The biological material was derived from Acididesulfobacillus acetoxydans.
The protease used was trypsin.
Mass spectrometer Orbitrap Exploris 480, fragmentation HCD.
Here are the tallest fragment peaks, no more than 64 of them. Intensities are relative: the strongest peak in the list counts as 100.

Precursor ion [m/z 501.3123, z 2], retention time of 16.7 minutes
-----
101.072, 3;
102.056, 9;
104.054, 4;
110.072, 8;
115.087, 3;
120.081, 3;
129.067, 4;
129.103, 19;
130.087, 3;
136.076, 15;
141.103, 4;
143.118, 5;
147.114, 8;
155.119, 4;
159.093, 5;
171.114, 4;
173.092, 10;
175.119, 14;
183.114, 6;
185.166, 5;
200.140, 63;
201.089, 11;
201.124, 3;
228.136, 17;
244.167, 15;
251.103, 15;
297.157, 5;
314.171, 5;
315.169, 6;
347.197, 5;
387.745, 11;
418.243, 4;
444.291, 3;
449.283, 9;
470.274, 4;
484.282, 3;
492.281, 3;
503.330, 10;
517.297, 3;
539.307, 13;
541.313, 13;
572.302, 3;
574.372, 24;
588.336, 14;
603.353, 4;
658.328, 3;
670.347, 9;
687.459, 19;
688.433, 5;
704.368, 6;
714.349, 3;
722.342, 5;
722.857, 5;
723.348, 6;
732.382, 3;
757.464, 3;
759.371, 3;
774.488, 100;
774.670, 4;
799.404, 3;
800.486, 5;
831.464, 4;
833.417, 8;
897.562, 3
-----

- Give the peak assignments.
  175.119 = y1 +R | 503.330 = y4 +SLK | 574.372 = y5 +A | 687.459 = y6 +L | 774.488 = y7 +S | 387.745 = y7(2+) | 444.291 = y8(2+) +I | 228.136 = b2 +NI | 315.169 = b3 +S | 757.464 = y7-17 | 297.157 = b3-18 | 200.140 = a2 | 183.114 = IS-18 internal | 201.124 = IS internal

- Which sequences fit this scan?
  1. NISLASLKR, probability 99%
Apparently also in the isolation window: AELVAAVAEK, charge 2, m/z 500.79; its peaks: 147.114 = y1 | 201.089 = b2 | 314.171 = b3 | 347.197 = y3 | 484.282 = b5 | 517.297 = y5 | 588.336 = y6